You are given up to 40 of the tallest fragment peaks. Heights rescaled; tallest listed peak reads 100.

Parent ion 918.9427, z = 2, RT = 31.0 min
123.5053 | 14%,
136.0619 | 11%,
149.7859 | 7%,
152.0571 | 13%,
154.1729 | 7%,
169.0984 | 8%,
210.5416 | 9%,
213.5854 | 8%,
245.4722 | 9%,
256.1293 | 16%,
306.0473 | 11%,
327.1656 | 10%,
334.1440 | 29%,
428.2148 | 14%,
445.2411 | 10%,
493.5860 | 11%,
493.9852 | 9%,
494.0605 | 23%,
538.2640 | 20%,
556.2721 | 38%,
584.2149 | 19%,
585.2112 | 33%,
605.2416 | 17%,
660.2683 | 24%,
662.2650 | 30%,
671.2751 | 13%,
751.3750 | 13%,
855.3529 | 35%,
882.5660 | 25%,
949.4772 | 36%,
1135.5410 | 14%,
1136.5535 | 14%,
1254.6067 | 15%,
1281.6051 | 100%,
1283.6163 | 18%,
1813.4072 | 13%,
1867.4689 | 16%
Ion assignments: 169.10 = b2, 256.13 = b3, 327.17 = b4, 428.21 = b5, 538.26 = b6-H2O, 556.27 = b6, 1254.61 = b13, 1281.61 = y12
Best hit: APSATQPATAETQHIADQ
Confidence: 90%
Not ruled out: none found
Modified residues: none | Chemical formula: C76H121N23O30 | Error: +3.2 ppm | Explained intensity: 31% | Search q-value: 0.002 | Source protein: Cystatin-B (CSTB, P04080) | Residues: 5-22 | Precursor neutral mass: 1835.871 Da | Order taken from the database: A1-P2, P7-Q13, H14-Q18

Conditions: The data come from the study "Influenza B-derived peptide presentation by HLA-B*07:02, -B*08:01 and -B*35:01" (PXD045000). The sample was sourced from Homo sapiens. Conditions of this sample: strain: C1R.B*35:01; material: B-lymphoblastoid cells; genotype: transfected with HLA-B*35:01; treatment: uninfected; extract: HLA class I peptides immunopurified with W6/32 antibody; fraction: pool 8. The workflow contained no protease digestion step. Instrument used: Q Exactive.